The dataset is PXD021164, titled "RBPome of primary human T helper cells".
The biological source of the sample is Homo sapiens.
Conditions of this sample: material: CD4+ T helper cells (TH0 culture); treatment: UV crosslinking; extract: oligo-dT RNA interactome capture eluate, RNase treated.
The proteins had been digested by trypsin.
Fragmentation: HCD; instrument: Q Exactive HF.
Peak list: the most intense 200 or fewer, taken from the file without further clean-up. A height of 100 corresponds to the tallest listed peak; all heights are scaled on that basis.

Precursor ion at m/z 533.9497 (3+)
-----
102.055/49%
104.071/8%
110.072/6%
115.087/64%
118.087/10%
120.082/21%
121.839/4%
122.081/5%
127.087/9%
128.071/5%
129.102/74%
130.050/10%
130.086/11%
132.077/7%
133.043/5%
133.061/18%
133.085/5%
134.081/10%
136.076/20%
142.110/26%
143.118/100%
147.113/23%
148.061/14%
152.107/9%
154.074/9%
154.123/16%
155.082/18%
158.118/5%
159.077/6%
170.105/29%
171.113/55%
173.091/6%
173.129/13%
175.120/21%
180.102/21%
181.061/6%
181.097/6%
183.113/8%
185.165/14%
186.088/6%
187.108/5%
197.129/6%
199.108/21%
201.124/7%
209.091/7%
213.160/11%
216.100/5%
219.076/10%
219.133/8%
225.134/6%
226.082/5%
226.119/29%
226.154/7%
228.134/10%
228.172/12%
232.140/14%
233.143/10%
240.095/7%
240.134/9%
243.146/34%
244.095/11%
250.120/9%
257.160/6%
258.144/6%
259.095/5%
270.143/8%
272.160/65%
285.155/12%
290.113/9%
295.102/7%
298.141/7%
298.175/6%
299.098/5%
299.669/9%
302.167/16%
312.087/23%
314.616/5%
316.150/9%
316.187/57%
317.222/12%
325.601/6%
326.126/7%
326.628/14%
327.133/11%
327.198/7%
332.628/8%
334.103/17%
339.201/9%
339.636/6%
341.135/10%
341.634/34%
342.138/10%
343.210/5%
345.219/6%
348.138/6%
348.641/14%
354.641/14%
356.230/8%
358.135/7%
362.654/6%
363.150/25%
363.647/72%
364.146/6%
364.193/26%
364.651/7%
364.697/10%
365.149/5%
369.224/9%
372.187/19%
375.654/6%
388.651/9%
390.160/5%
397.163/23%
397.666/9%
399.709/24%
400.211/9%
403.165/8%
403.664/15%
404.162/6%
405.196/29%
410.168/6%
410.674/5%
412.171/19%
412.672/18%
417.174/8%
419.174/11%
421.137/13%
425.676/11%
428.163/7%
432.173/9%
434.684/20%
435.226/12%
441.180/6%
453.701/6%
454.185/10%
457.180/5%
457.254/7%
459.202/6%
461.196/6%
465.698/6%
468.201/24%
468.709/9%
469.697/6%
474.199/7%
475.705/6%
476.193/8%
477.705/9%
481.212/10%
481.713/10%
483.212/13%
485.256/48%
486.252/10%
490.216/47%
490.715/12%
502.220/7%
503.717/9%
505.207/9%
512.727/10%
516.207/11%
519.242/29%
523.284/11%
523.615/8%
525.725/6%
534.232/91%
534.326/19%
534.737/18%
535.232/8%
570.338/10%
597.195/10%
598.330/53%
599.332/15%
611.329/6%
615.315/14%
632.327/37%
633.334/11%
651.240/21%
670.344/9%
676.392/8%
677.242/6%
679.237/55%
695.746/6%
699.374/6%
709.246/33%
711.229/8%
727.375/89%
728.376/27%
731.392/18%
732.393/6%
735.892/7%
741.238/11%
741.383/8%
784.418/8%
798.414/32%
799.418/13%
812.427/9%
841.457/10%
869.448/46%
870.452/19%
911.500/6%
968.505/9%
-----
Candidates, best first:
#1 RE[Carbamidomethyl]AALEAAVLNKEE, 40%
#2 [Carbamidomethyl]-REAALEAAVLNKEE, 25%
Localization is not certain.
Measured neutral mass: 1598.827 Da
Annotated peaks, taking the likeliest candidate:
* 102.055 = Imm-E
* 130.050 = y1-H2O+
* 148.061 = y1+
* 259.095 = y2-H2O+
* 299.669 = b5++
* 356.230 = internal LNK
* 364.193 = b6++
* 364.697 = b6++ isotope
* 372.187 = internal NKE
* 399.709 = b7++
* 400.211 = b7++ isotope
* 405.196 = y3+
* 435.226 = b8++
* 502.220 = y4-NH3+
* 519.242 = y4+
* 570.338 = a5+
* 598.330 = b5+
* 599.332 = b5+ isotope
* 632.327 = y5+
* 633.334 = y5+ isotope
* 727.375 = b6+
* 728.376 = b6+ isotope
* 731.392 = y6+
* 732.393 = y6+ isotope
* 784.418 = y7-H2O+
* 798.414 = b7+
* 799.418 = b7+ isotope
* 841.457 = a8+
* 869.448 = b8+
* 870.452 = b8+ isotope
* 968.505 = b9+